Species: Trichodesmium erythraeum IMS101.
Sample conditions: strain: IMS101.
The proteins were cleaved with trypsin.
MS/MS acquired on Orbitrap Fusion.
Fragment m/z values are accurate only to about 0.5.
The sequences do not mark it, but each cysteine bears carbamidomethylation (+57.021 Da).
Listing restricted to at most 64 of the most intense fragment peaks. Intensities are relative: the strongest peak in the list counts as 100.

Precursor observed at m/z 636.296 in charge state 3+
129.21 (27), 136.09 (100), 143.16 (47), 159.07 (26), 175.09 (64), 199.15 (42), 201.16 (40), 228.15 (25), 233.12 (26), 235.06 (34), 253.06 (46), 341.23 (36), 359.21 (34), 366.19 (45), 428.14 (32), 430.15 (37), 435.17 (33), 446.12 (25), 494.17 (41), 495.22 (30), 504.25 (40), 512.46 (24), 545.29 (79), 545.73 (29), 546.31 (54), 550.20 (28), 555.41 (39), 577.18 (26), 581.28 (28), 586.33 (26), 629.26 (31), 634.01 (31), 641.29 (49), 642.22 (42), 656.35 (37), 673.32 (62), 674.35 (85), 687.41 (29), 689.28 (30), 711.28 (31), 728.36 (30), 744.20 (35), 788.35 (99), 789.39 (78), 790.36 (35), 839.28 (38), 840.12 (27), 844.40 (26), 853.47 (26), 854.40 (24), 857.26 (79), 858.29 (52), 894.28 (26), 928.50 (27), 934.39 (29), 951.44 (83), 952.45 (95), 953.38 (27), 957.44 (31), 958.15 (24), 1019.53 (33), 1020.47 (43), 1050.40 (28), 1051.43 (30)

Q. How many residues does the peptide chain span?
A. The peptide is 15 residues long.

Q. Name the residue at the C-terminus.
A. Arginine, i.e. R.

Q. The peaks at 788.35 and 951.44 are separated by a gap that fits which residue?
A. The gap amounts to 163.09; the matching residue is tyrosine (Y) at residue mass 163.06.

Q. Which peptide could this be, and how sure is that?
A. {"DHIQM(ox)SEVYDQWAIR": "very strong"}

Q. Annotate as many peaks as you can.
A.
| m/z | ion |
|---|---|
| 136.09 | immonium Y |
| 788.35 | y6 |
| 951.44 | y7 |
| 545.29 | y4 |
| 857.26 | b7 |
| 175.09 | y1 |
| 673.32 | y5 |
| 858.29 | b7 13C |
| 641.29 | b5 |
| 253.06 | b2 |
| 366.19 | b3 |
| 494.17 | b4 |
| 341.23 | y3-H2O |
| 359.21 | y3 |
| 235.06 | b2-H2O |
| 634.01 | y10++ |
| 728.36 | b6 |
| 934.39 | y7-NH3 |
| 581.28 | y9-H2O++ |
| 1050.40 | y8 |
| 159.07 | immonium W |

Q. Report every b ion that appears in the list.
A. b2, b3, b4, b5, b6 and b7.

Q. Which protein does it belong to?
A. Phosphoenolpyruvate carboxylase (ppc, Q117S5), residues 384 to 398.

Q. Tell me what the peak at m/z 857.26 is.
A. m/z 857.26 represents b7, namely the first 7 residues (DHIQMSE), charge 1+.

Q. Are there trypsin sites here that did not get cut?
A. There are none.